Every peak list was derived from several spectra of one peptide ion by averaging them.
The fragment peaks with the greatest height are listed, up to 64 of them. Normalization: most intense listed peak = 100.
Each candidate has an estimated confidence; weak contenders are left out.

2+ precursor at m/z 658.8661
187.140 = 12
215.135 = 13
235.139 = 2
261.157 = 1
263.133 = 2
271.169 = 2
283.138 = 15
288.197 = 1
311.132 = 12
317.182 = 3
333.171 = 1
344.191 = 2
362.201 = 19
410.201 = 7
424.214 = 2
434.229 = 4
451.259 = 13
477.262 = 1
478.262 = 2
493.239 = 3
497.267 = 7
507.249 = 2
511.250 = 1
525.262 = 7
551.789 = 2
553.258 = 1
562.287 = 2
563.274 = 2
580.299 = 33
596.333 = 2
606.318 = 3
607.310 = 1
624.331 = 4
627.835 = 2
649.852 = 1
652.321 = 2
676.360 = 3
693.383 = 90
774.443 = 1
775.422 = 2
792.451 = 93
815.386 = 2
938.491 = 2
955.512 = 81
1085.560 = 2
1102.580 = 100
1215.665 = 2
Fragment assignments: 288.197 -> y2, 451.259 -> y3, 580.299 -> y4, 693.383 -> y5, 792.451 -> y6, 955.512 -> y7, 478.262 -> y7(2+), 1102.580 -> y8, 551.789 -> y8(2+), 1215.665 -> y9, 215.135 -> b2, 362.201 -> b3, 525.262 -> b4, 624.331 -> b5, 271.169 -> y2-NH3, 434.229 -> y3-NH3, 562.287 -> y4-H2O, 563.274 -> y4-NH3, 676.360 -> y5-NH3, 774.443 -> y6-H2O, 775.422 -> y6-NH3, 938.491 -> y7-NH3, 1085.560 -> y8-NH3, 344.191 -> b3-H2O, 507.249 -> b4-H2O, 606.318 -> b5-H2O, 187.140 -> a2, 497.267 -> a4, 596.333 -> a5, 649.852 -> precursor-H2O(2+), 235.139 -> internal-YV-CO, 261.157 -> internal-IF, 263.133 -> internal-YV, 283.138 -> internal-FY-CO, 311.132 -> internal-FY, 410.201 -> internal-FYV, 424.214 -> internal-IFY
Proposed peptide: TIFYVLEYLR
Match confidence: very high
Molecular formula: C65H97N13O16
Share of listed intensity explained: 97%
Backbone bonds with an ion: 8 of 9

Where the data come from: Source species: Zea mays. Fragmentation was carried out by CID.